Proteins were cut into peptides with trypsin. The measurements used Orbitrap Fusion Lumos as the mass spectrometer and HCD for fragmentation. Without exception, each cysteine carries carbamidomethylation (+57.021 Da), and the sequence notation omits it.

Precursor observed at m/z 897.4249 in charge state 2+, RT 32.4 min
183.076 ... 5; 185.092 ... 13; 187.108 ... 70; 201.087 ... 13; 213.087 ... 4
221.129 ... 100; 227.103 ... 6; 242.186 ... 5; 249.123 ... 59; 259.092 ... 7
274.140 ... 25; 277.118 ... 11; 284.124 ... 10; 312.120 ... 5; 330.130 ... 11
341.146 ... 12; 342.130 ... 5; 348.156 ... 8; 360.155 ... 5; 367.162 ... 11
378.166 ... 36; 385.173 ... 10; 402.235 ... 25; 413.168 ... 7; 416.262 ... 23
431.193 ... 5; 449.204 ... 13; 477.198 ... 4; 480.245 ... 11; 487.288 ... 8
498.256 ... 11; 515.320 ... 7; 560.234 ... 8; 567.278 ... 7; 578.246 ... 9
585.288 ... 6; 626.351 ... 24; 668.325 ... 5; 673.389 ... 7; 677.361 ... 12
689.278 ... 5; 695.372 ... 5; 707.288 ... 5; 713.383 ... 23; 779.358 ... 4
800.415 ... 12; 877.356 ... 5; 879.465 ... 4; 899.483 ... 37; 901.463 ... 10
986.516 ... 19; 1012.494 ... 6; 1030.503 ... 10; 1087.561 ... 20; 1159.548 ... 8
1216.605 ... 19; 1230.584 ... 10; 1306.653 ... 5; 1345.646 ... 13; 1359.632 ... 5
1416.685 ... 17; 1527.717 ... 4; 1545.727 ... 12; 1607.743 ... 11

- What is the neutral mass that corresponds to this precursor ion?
  Taking the proton mass 1.00728 off the m/z and then multiplying by 2 gives 1792.835 Da.

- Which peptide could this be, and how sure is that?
  TFEAEETSPEGTIKSPA
Assignment confidence: 0.99

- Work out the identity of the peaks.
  [(183.08, "int EA-H2O"), (185.09, "int SP"), (187.11, "y2"), (201.09, "int EA"), (221.13, "a2"), (227.10, "int PE"), (242.19, "int IK"), (249.12, "b2"), (259.09, "int EE"), (274.14, "y3"), (277.12, "int FE"), (284.12, "int PEG"), (312.12, "int EAE-H2O"), (330.13, "int EAE"), (348.16, "int FEA"), (360.16, "b3-H2O"), (378.17, "b3"), (385.17, "int PEGT"), (402.24, "y4"), (431.19, "b4-H2O"), (449.20, "b4"), (477.20, "int FEAE"), (498.26, "int PEGTI"), (515.32, "y5"), (560.23, "b5-H2O"), (578.25, "b5"), (626.35, "int PEGTIK"), (673.39, "y7"), (689.28, "b6-H2O"), (707.29, "b6"), (877.36, "b8-H2O"), (899.48, "y9"), (986.52, "y10"), (1087.56, "y11"), (1216.61, "y12"), (1345.65, "y13"), (1416.69, "y14"), (1527.72, "y15-H2O"), (1545.73, "y15"), (1607.74, "b15")]

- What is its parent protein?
  Putative mitochondrial chaperone protein (CTHT_0056430, G0SC96, Chaetomium thermophilum), residues 503 to 519.

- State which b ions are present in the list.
  b2, b3, b4, b5, b6 and b15.

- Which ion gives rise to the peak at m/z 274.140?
  m/z 274.140 = y3; the last 3 residues (SPA), charge 1+.